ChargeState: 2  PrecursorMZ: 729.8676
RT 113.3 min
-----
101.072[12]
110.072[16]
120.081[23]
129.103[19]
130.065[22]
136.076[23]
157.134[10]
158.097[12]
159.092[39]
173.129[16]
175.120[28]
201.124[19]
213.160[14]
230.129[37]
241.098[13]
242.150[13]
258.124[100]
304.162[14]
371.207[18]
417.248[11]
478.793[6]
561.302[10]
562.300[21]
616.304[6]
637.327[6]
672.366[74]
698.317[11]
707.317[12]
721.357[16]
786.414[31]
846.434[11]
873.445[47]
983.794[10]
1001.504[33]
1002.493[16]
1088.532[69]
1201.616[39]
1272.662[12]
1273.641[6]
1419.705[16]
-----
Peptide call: WALSQSNPSALRE 0.90
Modifications: none
Elemental formula: C63H99N19O21
Calculated monoisotopic mass: 1457.7263 Da
Precursor mass error: -3.9 ppm
Share of listed intensity explained: 64%
Source protein: Transitional endoplasmic reticulum ATPase (VCP, P55072)
Organism: Homo sapiens
Precursor neutral mass: 1457.721 Da
Peak assignments: 101.072 imm. Q, 159.092 imm. W, 173.129 int(LS-CO), 201.124 int(LS), 230.129 a2, 258.124 b2, 304.162 y2, 371.207 b3, 417.248 y3, 672.366 y6, 721.357 p-NH3++, 786.414 y7, 873.445 y8, 1001.504 y9, 1088.532 y10, 1201.616 y11, 1272.662 y12

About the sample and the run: Biological source: Homo sapiens. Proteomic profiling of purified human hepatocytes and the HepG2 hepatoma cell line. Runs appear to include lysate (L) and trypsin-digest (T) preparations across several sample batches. Sample conditions: method: Q Exactive, LC-MS/MS. Spectra were acquired by HCD fragmentation.